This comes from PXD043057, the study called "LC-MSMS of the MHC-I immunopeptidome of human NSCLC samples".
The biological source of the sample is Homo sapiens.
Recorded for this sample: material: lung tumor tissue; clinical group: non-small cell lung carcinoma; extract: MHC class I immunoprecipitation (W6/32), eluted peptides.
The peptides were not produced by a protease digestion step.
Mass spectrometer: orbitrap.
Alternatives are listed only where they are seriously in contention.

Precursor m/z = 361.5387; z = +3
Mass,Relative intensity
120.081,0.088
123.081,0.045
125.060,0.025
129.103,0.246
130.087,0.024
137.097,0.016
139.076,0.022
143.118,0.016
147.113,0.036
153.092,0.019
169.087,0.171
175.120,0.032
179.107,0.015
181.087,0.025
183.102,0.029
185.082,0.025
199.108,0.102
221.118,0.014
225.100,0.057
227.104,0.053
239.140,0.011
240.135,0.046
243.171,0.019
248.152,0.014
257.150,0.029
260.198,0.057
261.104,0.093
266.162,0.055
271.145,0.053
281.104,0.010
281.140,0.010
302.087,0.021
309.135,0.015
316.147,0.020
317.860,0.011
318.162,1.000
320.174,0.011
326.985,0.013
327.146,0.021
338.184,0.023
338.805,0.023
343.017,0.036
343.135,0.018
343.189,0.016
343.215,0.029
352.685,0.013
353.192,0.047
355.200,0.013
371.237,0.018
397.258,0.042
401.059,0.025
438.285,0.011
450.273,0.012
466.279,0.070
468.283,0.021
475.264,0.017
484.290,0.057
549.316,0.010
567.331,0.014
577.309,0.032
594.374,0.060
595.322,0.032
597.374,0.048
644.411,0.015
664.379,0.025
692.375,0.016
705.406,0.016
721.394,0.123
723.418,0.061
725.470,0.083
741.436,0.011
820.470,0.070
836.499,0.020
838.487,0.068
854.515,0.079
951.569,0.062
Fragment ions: 260.198 [y2], 397.258 [y3], 484.290 [y4], 597.374 [y5], 725.470 [y6], 854.515 [y7], 951.569 [y8], 317.860 [y8+++], 243.171 [y2-NH3], 466.279 [y4-H2O], 836.499 [y7-H2O]
Best candidate: MPEKLSHKL
Confidence: 90%
Modifications: none
Theoretical neutral mass: 1081.5954 Da
Precursor error: -1.0 ppm
From protein: Small ribosomal subunit protein uS7m (MRPS7, Q9Y2R9)
Precursor neutral mass: 1081.594 Da
Stretches of unproven order: K8-L9